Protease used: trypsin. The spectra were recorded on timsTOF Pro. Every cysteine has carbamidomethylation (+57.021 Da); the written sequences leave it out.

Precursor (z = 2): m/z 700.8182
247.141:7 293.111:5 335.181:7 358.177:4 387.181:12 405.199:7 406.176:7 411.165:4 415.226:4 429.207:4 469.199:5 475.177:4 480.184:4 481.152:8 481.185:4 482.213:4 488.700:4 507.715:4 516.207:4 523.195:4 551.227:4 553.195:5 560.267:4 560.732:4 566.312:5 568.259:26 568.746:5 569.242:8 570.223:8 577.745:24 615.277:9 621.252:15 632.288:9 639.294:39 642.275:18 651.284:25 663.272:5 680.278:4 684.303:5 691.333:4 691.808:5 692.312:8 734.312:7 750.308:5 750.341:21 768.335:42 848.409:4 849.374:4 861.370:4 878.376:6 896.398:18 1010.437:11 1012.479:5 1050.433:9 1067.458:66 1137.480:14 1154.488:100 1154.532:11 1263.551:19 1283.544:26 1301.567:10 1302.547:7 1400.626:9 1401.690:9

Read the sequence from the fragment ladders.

The precursor ion at m/z 700.8182 carries charge 2+, so its neutral mass is 1399.622 Da.

Starting from water plus a proton (19.018), the y series reads from the C-terminus:
y ion 405.199: +386.181 = residues left unassigned
y ion 568.259: +163.060 = Y
y ion 639.294: +71.035 = A
y ion 768.335: +129.041 = E
y ion 896.398: +128.063 = Q
y ion 1010.437: +114.039 = N
y ion 1067.458: +57.021 = G
y ion 1154.488: +87.030 = S
y ion 1301.567: +147.079 = F
What remains between the final y ion and the whole peptide (MH+)? 99.06 = V

These singly charged ions give only part of the sequence: VFSGNQEAY[386.181 Da].

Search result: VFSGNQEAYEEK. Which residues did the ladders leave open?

EEK accounts for the 386.181 gap (calc. 386.180).
Whole peptide: calculated 1399.626 Da, measured 1399.622.

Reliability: secure
Interpreted peaks: 405.199 y3, 568.259 y4, 639.294 y5, 768.335 y6, 896.398 y7, 1010.437 y8, 1067.458 y9, 1154.488 y10, 577.745 y10++, 1301.567 y11, 651.284 y11++, 247.141 b2, 387.181 y3-H2O, 551.227 y4-NH3, 878.376 y7-H2O, 1050.433 y9-NH3, 1137.480 y10-NH3, 568.746 y10-H2O++, 569.242 y10-NH3++, 1283.544 y11-H2O, 642.275 y11-H2O++, 615.277 b6-H2O, 691.808 precursor-H2O++, 692.312 precursor-NH3++, 1400.626 precursor, 293.111 YE internal